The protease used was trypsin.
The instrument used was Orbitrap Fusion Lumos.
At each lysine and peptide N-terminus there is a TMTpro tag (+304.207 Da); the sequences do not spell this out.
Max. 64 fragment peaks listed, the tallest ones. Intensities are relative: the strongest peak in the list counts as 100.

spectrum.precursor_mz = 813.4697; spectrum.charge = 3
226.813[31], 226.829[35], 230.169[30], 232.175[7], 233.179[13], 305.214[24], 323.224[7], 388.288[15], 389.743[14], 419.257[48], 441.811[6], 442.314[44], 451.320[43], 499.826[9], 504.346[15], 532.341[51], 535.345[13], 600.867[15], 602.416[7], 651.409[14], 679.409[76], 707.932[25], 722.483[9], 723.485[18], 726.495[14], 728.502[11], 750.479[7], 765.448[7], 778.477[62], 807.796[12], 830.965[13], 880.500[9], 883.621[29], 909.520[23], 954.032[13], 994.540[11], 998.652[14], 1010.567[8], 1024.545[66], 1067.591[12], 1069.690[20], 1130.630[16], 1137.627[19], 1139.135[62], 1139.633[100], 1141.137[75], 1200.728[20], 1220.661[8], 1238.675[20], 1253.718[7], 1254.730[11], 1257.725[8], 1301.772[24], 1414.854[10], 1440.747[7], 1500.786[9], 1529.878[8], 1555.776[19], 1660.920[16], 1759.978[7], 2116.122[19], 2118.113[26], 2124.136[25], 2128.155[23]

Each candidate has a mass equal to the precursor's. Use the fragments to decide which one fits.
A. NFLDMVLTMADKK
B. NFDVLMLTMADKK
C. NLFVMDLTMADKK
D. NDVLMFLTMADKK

C, sequence NLFVMDLTMADKK. The counts of b and y ions that match are 23 for A, 20 for B, 31 for C and 20 for D.

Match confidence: almost certain
Identified fragments: whole tag = 305.214 | b1 = 419.257 | y2^2 = 442.314 | y1 = 451.320 | y3^2 = 499.826 | a2 = 504.346 | b2 = 532.341 | y4^2 = 535.345 | y5^2 = 600.867 | a3 = 651.409 | b3 = 679.409 | y7^2 = 707.932 | a4 = 750.479 | y8^2 = 765.448 | b4 = 778.477 | precursor-NH3^3 = 807.796 | y9^2 = 830.965 | y10^2 = 880.500 | y2 = 883.621 | b5 = 909.520 | y11^2 = 954.032 | b12^2 = 994.540 | y3 = 998.652 | y12^2 = 1010.567 | b6 = 1024.545 | y4 = 1069.690 | b7 = 1137.627 | y5 = 1200.728 | b8-H2O = 1220.661 | b8 = 1238.675 | y6 = 1301.772 | y7 = 1414.854 | b10 = 1440.747 | y8 = 1529.878 | b11 = 1555.776 | y9 = 1660.920 | y10 = 1759.978